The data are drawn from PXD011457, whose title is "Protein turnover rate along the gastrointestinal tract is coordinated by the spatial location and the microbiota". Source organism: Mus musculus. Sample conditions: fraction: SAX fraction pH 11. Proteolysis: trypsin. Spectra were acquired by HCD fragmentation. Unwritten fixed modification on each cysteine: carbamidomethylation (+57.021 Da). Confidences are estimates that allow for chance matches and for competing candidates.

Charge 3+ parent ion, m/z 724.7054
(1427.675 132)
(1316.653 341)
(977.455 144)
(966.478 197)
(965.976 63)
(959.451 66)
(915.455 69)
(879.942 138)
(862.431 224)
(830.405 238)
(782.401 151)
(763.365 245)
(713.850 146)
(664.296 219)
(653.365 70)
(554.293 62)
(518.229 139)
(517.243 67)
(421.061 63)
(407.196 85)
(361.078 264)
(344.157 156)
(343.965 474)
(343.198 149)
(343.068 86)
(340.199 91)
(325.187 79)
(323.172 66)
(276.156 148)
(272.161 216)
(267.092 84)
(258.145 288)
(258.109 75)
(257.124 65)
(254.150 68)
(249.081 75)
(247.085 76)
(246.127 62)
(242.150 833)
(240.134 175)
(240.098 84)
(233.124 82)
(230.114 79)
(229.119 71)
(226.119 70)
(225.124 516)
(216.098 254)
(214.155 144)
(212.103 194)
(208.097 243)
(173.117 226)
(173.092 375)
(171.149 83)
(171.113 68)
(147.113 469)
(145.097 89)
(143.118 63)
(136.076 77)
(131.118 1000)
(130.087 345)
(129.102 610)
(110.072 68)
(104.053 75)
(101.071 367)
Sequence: LQTAVSQQPNKDVVEQMEK
Confidence: secure
Modifications: none | Molecular formula: C91H154N26O33S | Calculated monoisotopic mass: 2171.0892 Da | Matched intensity: 70% | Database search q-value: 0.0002 | From protein: Kinectin (Ktn1, Q61595) | Precursor neutral mass: 2171.094 Da
Peak annotations:
242.150: b2
129.102: y1-H2O
225.124: b2-NH3
147.113: y1
173.092: int TA
101.071: Imm-Q
130.087: y1-NH3
1316.653: y11
258.145: y2-H2O
216.098: int SQ
763.365: y6
830.405: y14++
862.431: y7
664.296: y5
272.161: int TAV
212.103: int PN
344.157: int SQQ
343.198: b3
276.156: y2
713.850: y12-H2O++
214.155: a2
977.455: y8
518.229: y4-NH3
879.942: y15++
1427.675: y12-NH3
340.199: int PNK
145.097: int TA-CO
407.196: y3
240.098: int EQ-H2O
230.114: int QT
325.187: b3-H2O
258.109: int EQ
104.053: Imm-M
229.119: int VE
226.119: int QP
653.365: int PNKDVV
915.455: y16++
254.150: int TAV-H2O
171.113: int AV
517.243: y4-H2O
959.451: y8-H2O
257.124: int QQ
143.118: int AV-CO
965.976: y17++
554.293: int PNKDV